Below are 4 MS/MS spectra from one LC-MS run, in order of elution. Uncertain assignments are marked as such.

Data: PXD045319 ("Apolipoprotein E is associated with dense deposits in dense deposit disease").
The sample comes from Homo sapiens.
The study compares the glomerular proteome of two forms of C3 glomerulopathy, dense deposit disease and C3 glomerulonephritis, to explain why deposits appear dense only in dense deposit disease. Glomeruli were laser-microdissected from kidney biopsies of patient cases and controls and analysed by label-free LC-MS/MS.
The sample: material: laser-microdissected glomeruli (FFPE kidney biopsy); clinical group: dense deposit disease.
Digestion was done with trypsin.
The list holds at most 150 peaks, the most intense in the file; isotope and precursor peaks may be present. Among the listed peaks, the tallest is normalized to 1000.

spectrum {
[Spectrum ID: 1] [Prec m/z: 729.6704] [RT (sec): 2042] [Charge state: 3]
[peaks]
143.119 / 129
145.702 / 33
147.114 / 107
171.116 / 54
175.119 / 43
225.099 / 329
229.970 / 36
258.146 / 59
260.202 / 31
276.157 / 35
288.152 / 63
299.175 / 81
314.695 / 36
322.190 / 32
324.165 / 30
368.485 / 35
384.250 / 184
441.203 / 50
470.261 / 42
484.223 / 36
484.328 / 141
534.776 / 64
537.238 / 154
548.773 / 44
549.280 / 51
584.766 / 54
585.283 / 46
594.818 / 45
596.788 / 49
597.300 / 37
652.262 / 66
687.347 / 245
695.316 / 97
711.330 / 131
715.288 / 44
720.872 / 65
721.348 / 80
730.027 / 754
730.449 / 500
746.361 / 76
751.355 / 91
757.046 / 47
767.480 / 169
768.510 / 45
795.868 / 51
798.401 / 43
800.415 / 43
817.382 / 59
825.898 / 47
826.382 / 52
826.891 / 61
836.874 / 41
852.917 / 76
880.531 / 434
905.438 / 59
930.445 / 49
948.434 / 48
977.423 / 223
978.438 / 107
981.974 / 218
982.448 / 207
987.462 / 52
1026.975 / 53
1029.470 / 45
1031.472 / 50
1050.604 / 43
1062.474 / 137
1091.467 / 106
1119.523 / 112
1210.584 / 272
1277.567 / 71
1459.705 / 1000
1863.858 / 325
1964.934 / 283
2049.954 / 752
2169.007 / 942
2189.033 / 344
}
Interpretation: HSVC[Carbamidomethyl]INGK[Methyl]WNPEVDC[Carbamidomethyl]TEK
Estimated probability: 85%
Theoretical neutral mass: 2185.9885 Da
Matched intensity: 30%
Protein: Complement factor H-related protein 5 (CFHR5, Q9BXR6)
Order taken from the database: C4-I5, G7-K8, P11-V13, C15-T16
Annotation:
m/z 2049.954: y_17
m/z 225.099: b_2
m/z 1863.858: y_15
m/z 1210.584: b_10
m/z 977.423: y_8
m/z 981.974: y_16++
m/z 537.238: y_4
m/z 711.330: b_6
m/z 147.114: y_1
m/z 1091.467: y_9
m/z 1277.567: y_10
m/z 652.262: y_5
m/z 817.382: b_14-NH3++
m/z 258.146: y_2-H2O
m/z 795.868: y_13++
m/z 549.280: b_9++ iso1
m/z 441.203: internal-PEVD
m/z 596.788: b_10-H2O++
m/z 825.898: b_14++
m/z 548.773: b_9++
m/z 276.157: y_2
m/z 324.165: b_3

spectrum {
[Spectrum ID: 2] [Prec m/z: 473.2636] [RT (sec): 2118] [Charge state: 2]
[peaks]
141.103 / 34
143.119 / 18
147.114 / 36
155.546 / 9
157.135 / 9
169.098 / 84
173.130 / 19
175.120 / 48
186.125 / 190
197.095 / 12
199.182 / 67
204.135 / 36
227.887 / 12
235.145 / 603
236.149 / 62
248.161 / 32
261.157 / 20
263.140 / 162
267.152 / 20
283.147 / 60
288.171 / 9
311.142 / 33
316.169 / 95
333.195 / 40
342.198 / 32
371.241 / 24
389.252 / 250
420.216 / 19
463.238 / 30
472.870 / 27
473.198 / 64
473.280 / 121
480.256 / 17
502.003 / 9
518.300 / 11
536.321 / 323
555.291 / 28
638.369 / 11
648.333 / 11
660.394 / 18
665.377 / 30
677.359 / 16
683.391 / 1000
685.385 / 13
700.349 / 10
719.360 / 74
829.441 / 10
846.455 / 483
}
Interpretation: VYFFK[Carbamidomethyl]GK
Estimated probability: 65%
Alternatives: VYFFKGK[Carbamidomethyl], probability 10%
Annotation, assuming the first:
m/z 683.391: y_5
m/z 235.145: a_2
m/z 846.455: y_6
m/z 536.321: y_4
m/z 389.252: y_3
m/z 186.125: y_2-H2O
m/z 263.140: b_2
m/z 236.149: a_2 iso1
m/z 283.147: internal-YF-CO
m/z 333.195: internal-FK[Carbamidomethyl]
m/z 147.114: y_1
m/z 204.135: y_2
m/z 311.142: internal-YF
m/z 342.198: y_5++
m/z 371.241: y_3-H2O

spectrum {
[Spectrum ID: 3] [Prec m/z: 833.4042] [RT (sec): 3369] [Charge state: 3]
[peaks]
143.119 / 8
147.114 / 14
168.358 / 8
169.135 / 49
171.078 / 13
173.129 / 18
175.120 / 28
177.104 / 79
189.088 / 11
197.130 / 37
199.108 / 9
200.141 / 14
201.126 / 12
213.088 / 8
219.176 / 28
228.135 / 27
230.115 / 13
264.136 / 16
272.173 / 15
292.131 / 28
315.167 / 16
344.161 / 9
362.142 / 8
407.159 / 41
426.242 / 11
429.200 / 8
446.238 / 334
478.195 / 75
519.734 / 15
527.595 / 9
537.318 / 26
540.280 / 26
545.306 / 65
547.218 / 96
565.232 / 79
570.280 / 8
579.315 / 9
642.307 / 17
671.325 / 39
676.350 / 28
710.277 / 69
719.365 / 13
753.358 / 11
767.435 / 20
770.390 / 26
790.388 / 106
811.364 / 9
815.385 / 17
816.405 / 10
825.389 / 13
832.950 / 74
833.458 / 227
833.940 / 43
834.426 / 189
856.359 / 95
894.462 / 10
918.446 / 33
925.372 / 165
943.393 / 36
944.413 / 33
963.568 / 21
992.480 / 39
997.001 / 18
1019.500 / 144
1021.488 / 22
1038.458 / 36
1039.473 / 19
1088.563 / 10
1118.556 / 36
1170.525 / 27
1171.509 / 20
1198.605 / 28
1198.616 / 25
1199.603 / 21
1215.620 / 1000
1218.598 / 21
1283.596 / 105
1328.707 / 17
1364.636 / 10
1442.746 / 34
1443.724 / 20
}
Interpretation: [Carbamidomethyl]-FSDASYQSINIPVTQNMVPSSR
Estimated probability: 70%
Annotation:
m/z 1215.620: y_11
m/z 446.238: y_4
m/z 925.372: b_8-H2O
m/z 1019.500: y_9
m/z 790.388: y_7
m/z 1283.596: b_11
m/z 547.218: b_5-H2O
m/z 856.359: b_7
m/z 177.104: a_1
m/z 565.232: b_5
m/z 478.195: b_4
m/z 710.277: b_6-H2O
m/z 545.306: y_5
m/z 169.135: internal-PV-CO
m/z 407.159: b_3
m/z 671.325: internal-PVTQNM
m/z 197.130: internal-PV
m/z 1038.458: b_9-H2O
m/z 1118.556: y_10
m/z 943.393: b_8
m/z 1442.746: y_13
m/z 918.446: y_8
m/z 175.120: y_1
m/z 1198.605: y_11-NH3
m/z 292.131: b_2
m/z 676.350: y_6
m/z 1170.525: b_10
m/z 228.135: internal-IN
m/z 540.280: internal-PVTQN
m/z 1199.603: y_11-NH3 iso1
m/z 173.129: internal-SI-CO
m/z 1328.707: y_12
m/z 264.136: a_2
m/z 315.167: internal-SIN
m/z 200.141: internal-IN-CO
m/z 230.115: internal-TQ
m/z 201.126: internal-SI
m/z 344.161: internal-TQN

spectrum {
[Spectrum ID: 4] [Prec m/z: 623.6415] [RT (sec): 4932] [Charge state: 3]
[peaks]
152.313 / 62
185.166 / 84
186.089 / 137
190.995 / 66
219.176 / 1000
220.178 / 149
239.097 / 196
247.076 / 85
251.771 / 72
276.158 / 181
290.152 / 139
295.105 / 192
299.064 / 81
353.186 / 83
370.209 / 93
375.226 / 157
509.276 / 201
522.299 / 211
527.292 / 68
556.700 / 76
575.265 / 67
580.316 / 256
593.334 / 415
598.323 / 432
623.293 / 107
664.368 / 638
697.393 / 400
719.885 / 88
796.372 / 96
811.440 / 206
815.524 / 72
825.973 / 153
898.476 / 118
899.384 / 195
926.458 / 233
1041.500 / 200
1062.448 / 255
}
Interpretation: EQLK[Formyl]AVMDDFAAFVEK
Estimated probability: 85%
Theoretical neutral mass: 1867.9026 Da
Matched intensity: 54%
Protein: Albumin (ALB, P02768)
Order taken from the database: E1-K4, E15-K16
Annotation:
m/z 664.368: y_6
m/z 598.323: b_5
m/z 593.334: y_5
m/z 697.393: b_6
m/z 580.316: b_5-H2O
m/z 926.458: y_8
m/z 522.299: y_4
m/z 811.440: y_7
m/z 509.276: b_4-H2O
m/z 1041.500: y_9
m/z 276.158: y_2
m/z 375.226: y_3
m/z 290.152: internal-FAA
m/z 247.076: internal-MD
m/z 353.186: b_3-H2O
m/z 527.292: b_4